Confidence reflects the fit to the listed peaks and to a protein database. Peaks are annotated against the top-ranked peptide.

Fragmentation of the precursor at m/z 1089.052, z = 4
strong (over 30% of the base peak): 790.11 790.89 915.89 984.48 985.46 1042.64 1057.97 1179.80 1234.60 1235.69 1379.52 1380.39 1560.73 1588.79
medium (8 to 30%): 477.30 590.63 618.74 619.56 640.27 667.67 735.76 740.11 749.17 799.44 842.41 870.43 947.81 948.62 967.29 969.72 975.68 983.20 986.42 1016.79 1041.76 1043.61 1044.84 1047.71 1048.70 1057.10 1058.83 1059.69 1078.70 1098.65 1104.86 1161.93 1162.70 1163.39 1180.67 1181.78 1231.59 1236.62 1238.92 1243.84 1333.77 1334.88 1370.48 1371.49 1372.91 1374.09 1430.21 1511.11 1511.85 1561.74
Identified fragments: b25++ = 1560.73 | y6 = 984.48 | b7 = 1042.64 | y6 M+1 = 985.46 | b8 = 1179.80 | y8 = 1234.60 | b9++ = 618.74 | b17++ = 1047.71 | b7 M+1 = 1043.61 | b19++ or b28+++ = 1161.93 | b8 M+1 = 1180.67 | y3 = 640.27 | y26+++ = 1104.86 | b16++ = 983.20 | b30+++ = 1238.92 | b12++ = 799.44 | b5 = 842.41 | y9 or b10 = 1333.77 | y2 = 477.30 | y5 = 870.43 | y23++ or b24++ = 1511.11 | b22++ = 1372.91
Likeliest peptide: [TMT6plex]-LQELEAEHGPYTPAQAEIDYQMYLVHINTEYTK[TMT6plex] - 99%
Elemental formula: C191[13C]8H300N44[15N]2O61S
Calculated monoisotopic mass: 4352.1717 Da
Backbone bonds with an ion: 13 of 32
Protein: Trehalase (PAPYR_6111, A0ABQ8UFV5)
Residues: 966-998
Organism: Paratrimastix pyriformis
Precursor neutral mass: 4352.179 Da

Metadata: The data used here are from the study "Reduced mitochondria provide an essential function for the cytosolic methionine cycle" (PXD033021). The sample was sourced from Paratrimastix pyriformis. Experimental condition: material: cells; tmt channels: differential centrifugation subcellular fractions (LOPIT). Proteolysis: trypsin. Instrument used: Orbitrap Fusion. Fragmentation used: CID. MS2 resolution: low (0.5 m/z tolerance).